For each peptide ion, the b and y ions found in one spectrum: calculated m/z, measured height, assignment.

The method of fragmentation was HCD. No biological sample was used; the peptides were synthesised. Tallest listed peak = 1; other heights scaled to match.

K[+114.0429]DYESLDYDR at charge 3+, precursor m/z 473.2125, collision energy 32
175.119 ; intensité 0.31 (y(1)+) / 227.108 ; intensité 0.02 (y(3)++) /
284.622 ; intensité 0.01 (y(4)++) / 290.146 ; intensité 0.13 (y(2)+) /
341.164 ; intensité 0.01 (y(5)++) / 358.172 ; intensité 0.15 (b(2)+) /
453.209 ; intensité 0.52 (y(3)+) / 521.235 ; intensité 0.18 (b(3)+) /
568.236 ; intensité 1.00 (y(4)+) / 650.278 ; intensité 0.10 (b(4)+) /
681.320 ; intensité 0.17 (y(5)+) / 737.310 ; intensité 0.21 (b(5)+) /
768.352 ; intensité 0.22 (y(6)+) / 850.394 ; intensité 0.02 (b(6)+) /
897.395 ; intensité 0.03 (y(7)+) / 965.421 ; intensité 0.01 (b(7)+)

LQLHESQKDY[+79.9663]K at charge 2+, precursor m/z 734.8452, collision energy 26
147.113 ; intensité 0.04 (y(1)+) / 242.150 ; intensité 0.45 (b(2)+) /
355.234 ; intensité 0.14 (b(3)+) / 390.142 ; intensité 1.00 (y(2)+) /
492.293 ; intensité 0.16 (b(4)+) / 505.169 ; intensité 0.19 (y(3)+) /
557.732 ; intensité 0.22 (y(8)++) / 614.274 ; intensité 0.69 (y(9)++) /
621.336 ; intensité 0.21 (b(5)+) / 633.264 ; intensité 0.11 (y(4)+) /
661.792 ; intensité 0.30 (b(10)++) / 678.303 ; intensité 0.11 (y(10)++) /
708.367 ; intensité 0.04 (b(6)+) / 836.426 ; intensité 0.04 (b(7)+) /
848.355 ; intensité 0.23 (y(6)+) / 964.521 ; intensité 0.13 (b(8)+) /
977.398 ; intensité 0.16 (y(7)+) / 1079.548 ; intensité 0.80 (b(9)+) /
1114.456 ; intensité 0.33 (y(8)+) / 1227.541 ; intensité 0.24 (y(9)+) /
1322.578 ; intensité 0.03 (b(10)+)

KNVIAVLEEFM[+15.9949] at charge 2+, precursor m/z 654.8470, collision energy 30
166.053 ; intensité 1.00 (y(1)+) / 313.122 ; intensité 0.97 (y(2)+) /
342.214 ; intensité 0.12 (b(3)+) / 369.747 ; intensité 0.02 (b(7)++) /
434.269 ; intensité 0.02 (b(8)++) / 442.164 ; intensité 0.12 (y(3)+) /
455.298 ; intensité 0.24 (b(4)+) / 498.790 ; intensité 0.02 (b(9)++) /
526.335 ; intensité 0.24 (b(5)+) / 571.207 ; intensité 0.12 (y(4)+) /
625.403 ; intensité 0.54 (b(6)+) / 684.291 ; intensité 0.32 (y(5)+) /
738.487 ; intensité 0.26 (b(7)+) / 783.359 ; intensité 0.08 (y(6)+) /
854.396 ; intensité 0.08 (y(7)+) / 867.530 ; intensité 0.22 (b(8)+) /
967.480 ; intensité 0.01 (y(8)+) / 996.572 ; intensité 0.36 (b(9)+) /
1143.641 ; intensité 0.18 (b(10)+)